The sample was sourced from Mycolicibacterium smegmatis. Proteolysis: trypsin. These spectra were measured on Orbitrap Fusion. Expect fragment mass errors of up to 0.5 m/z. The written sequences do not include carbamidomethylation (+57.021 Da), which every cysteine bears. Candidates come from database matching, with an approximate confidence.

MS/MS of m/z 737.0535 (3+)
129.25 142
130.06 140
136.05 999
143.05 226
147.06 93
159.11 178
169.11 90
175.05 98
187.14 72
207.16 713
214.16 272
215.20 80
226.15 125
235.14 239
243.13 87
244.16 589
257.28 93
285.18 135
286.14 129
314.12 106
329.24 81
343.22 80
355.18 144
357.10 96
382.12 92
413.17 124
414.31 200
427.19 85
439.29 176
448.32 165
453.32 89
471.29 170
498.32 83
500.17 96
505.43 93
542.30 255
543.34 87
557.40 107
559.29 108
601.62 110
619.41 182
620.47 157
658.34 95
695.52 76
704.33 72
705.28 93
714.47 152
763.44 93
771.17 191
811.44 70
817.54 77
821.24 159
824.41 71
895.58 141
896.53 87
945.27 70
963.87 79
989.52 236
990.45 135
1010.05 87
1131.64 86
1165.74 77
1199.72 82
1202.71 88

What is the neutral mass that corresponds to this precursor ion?
The value is 2208.139 Da, the product of (m/z − 1.00728) and 3.

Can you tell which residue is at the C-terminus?
The residue is arginine (R).

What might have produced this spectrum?
- AAAAADVVILDLEDGAGDKPAAR: confident

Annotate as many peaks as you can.
143.05 [b2], 159.11 [y3++], 175.05 [y1], 214.16 [b3], 285.18 [b4], 329.24 [y6++], 414.31 [y4], 453.32 [b6-H2O], 471.29 [b6], 542.30 [y5 or a7], 714.47 [y7], 771.17 [y15++], 811.44 [y16-H2O++], 824.41 [y9-H2O], 895.58 [b10], 896.53 [b10 isotope], 1199.72 [y12]

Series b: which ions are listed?
b2, b3, b4, b6 and b10.